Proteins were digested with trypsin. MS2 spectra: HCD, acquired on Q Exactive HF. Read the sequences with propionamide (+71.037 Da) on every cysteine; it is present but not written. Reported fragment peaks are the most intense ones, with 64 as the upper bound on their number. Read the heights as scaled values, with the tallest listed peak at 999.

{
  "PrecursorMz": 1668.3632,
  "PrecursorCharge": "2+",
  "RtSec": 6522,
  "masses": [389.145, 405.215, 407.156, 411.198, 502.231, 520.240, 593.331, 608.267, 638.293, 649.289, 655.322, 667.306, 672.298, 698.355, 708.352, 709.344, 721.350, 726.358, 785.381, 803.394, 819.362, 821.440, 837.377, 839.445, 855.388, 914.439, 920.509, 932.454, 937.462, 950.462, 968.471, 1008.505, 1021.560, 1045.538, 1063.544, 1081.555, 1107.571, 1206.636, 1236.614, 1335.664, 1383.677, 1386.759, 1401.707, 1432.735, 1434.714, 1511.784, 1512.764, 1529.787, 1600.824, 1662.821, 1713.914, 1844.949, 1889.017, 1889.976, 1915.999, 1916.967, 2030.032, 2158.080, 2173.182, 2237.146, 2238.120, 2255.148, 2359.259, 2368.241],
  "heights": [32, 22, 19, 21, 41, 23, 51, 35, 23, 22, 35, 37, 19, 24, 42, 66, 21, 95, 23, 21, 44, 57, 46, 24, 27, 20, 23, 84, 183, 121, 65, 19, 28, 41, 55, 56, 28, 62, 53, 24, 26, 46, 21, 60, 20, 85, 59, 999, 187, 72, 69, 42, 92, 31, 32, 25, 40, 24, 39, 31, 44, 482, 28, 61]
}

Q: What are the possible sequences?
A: DFGSIFSTLLPGANAMLAPPEGQTVLDGLEFK, probability 0.99

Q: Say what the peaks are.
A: 1529.787 is y14; 2255.148 is y22; 1600.824 is y15; 950.462 is b9-H2O; 1511.784 is y14-H2O; 1713.914 is y16; 968.471 is b9; 1206.636 is y11; 2368.241 is y23; 1432.735 is y13; 1512.764 is y14-NH3; 821.440 is y7; 1081.555 is b10; 1063.544 is b10-H2O; 593.331 is y5; 837.377 is b8-H2O; 2238.120 is y22-NH3; 1844.949 is y17; 708.352 is y6; 502.231 is b5-H2O; 2030.032 is y19; 667.306 is b6; 389.145 is b4-H2O; 1915.999 is y18; 2237.146 is y22-H2O; 1021.560 is y9; 855.388 is b8; 2158.080 is y21; 1335.664 is y12; 520.240 is b5; 920.509 is y8; 405.215 is y3-H2O; 411.198 is internal PGANA; 407.156 is b4

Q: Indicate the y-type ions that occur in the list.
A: y5, y6, y7, y8, y9, y11, y12, y13, y14, y15, y16, y17, y18, y19, y21, y22 and y23.